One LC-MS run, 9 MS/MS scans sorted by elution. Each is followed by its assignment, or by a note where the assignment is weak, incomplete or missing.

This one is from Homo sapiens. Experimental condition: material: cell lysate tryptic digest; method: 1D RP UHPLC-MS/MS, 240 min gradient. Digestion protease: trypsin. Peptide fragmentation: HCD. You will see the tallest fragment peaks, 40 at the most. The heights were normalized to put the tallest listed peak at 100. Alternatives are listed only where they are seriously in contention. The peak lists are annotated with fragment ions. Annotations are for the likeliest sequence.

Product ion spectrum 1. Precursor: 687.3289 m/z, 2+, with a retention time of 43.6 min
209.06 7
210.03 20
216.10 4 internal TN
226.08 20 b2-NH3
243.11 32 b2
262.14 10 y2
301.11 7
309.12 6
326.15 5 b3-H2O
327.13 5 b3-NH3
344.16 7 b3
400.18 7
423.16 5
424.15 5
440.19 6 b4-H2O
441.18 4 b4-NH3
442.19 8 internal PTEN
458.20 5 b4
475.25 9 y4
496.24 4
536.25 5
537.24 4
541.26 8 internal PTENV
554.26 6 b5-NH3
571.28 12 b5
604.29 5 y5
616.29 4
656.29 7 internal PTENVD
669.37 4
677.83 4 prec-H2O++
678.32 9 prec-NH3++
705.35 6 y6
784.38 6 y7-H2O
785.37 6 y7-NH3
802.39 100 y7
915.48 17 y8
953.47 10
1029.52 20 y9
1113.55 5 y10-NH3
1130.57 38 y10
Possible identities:
1. NQTNLPTENVDK at M+1 90%
Species: Homo sapiens
Observed mass: 1372.643 Da (M+1 peak)
Order not shown by the fragments: N1-Q2, N9-V10, D11-K12

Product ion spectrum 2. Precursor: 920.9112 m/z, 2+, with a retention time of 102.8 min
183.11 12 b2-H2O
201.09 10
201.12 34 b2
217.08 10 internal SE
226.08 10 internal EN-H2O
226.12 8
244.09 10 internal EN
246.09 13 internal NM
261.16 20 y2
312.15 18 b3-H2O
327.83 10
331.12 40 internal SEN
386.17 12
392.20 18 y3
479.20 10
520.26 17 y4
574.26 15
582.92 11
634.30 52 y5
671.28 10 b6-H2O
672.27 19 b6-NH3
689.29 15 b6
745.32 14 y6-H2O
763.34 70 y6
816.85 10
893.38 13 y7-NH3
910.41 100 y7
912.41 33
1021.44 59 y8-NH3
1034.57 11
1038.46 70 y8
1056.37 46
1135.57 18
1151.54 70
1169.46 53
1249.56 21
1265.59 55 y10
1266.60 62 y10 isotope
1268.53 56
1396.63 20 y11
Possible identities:
1. ISENMNLQFENQMNK at M+1 85%
2. ISEN(+0.98)MNLQFENQMNK 5%
Species: Homo sapiens
Observed mass: 1839.808 Da (M+1 peak)
Order not shown by the fragments: I1-S2, E3-N4, N14-K15

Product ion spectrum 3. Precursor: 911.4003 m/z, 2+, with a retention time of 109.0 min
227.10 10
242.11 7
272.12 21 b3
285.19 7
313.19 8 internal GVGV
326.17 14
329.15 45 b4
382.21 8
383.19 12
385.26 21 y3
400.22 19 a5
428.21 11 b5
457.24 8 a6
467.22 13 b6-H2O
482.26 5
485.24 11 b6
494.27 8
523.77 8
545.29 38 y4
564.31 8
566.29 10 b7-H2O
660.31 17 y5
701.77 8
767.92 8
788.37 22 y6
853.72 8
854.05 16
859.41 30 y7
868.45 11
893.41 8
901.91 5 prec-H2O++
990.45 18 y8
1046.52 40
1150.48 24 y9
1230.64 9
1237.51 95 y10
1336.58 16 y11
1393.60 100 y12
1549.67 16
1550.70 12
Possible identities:
1. DGVGVGVSC(+57.02)MAQDC(+57.02)PLR at M+1 90%
Species: Homo sapiens
Observed mass: 1820.786 Da (M+1 peak)
Order not shown by the fragments: D1-V3, P15-R17

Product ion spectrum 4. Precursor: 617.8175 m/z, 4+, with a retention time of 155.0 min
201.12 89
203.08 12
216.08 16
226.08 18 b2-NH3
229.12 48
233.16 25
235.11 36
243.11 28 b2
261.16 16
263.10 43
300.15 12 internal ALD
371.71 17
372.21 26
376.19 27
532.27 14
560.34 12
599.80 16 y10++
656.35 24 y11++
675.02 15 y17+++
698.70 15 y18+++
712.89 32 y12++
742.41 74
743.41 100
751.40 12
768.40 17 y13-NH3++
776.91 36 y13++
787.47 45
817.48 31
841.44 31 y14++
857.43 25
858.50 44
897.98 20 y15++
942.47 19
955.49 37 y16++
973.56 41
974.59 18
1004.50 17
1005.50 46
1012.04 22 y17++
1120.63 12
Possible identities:
1. NQMALDLEQLLNHREELAAMK at M+1 90%
Species: Homo sapiens
Observed mass: 2467.241 Da (M+1 peak)
Order not shown by the fragments: N1-Q2, N12-K21

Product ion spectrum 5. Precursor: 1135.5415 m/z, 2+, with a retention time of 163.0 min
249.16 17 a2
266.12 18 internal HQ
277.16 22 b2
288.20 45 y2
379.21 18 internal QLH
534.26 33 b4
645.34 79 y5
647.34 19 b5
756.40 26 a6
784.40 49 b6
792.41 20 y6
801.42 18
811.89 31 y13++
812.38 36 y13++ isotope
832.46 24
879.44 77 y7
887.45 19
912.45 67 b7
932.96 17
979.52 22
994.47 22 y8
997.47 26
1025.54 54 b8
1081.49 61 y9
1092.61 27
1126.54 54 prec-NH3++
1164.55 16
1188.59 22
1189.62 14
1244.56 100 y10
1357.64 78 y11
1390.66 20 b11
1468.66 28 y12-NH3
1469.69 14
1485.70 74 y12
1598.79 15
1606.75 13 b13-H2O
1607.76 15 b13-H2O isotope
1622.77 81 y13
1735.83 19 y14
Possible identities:
1. YLEQLHQLYSDSFPMELR at M+1 90%
Species: Homo sapiens
Observed mass: 2269.068 Da (M+1 peak)
Order not shown by the fragments: Y1-L2, E3-Q4, P14-E16, L17-R18

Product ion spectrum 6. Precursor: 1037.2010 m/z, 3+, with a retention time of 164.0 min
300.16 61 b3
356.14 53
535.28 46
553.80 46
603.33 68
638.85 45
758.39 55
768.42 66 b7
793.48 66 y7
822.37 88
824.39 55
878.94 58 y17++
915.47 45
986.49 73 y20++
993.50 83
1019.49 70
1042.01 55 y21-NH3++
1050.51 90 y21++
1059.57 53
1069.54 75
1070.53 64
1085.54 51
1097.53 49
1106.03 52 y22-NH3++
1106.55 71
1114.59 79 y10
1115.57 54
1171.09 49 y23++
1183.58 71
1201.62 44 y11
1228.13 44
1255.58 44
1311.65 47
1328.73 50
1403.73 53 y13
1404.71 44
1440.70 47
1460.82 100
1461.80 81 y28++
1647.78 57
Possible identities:
1. ADIVQQLLQQGASPNAATTSGYTPLHLSAR at M+1 60%
2. ADIVQQLLQ(+0.98)QGASPNAATTSGYTPLHLSAR 20%
3. ADIVQQLLQQ(+0.98)GASPNAATTSGYTPLHLSAR 5%
Species: Homo sapiens
Observed mass: 3108.581 Da (M+1 peak)

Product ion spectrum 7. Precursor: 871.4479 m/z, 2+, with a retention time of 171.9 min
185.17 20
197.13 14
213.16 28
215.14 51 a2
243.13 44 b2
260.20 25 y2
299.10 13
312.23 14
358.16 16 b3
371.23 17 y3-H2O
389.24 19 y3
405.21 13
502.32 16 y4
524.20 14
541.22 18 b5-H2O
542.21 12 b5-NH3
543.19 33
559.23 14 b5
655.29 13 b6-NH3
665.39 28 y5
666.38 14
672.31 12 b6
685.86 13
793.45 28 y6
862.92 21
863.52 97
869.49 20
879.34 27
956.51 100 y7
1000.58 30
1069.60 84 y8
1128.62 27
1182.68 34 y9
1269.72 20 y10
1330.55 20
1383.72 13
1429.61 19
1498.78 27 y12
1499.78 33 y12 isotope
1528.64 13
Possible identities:
1. IEDNSLLYQYLEIK at M+1 65%
2. IEDN(+0.98)SLLYQYLEIK 25%
Species: Homo sapiens
Observed mass: 1740.881 Da (M+1 peak)

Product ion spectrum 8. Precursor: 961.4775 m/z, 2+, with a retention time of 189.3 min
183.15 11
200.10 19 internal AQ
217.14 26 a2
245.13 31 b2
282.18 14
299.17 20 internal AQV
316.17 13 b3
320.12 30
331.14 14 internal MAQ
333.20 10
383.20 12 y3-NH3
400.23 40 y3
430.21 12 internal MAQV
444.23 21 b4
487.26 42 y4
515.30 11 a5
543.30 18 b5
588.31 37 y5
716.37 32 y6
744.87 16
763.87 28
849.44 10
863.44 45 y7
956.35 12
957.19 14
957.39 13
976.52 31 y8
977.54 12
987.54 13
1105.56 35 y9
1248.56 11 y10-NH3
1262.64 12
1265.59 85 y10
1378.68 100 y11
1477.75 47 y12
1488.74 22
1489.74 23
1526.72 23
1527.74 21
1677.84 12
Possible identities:
1. LMAQVLC(+57.02)ELFQTSPQR at M+1 90%
Species: Homo sapiens
Observed mass: 1920.940 Da (M+1 peak)
Order not shown by the fragments: L1-M2, P14-R16

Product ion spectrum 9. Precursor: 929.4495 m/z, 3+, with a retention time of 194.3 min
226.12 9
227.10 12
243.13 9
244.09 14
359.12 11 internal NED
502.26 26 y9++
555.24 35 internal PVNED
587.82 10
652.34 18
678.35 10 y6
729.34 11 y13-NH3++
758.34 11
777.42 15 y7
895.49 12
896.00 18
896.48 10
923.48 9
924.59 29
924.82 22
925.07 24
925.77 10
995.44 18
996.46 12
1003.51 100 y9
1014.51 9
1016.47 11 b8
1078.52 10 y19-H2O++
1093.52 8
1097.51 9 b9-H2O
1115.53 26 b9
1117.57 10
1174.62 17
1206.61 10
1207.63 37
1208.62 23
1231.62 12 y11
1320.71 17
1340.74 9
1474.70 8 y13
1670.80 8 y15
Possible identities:
1. WVTPQMLC(+57.02)VPVNEDIPEVSDMVVK at M+1 75%
2. WVTPQMLC(+57.02)VPVN(+0.98)EDIPEVSDMVVK 15%
Species: Homo sapiens
Observed mass: 2785.327 Da (M+1 peak)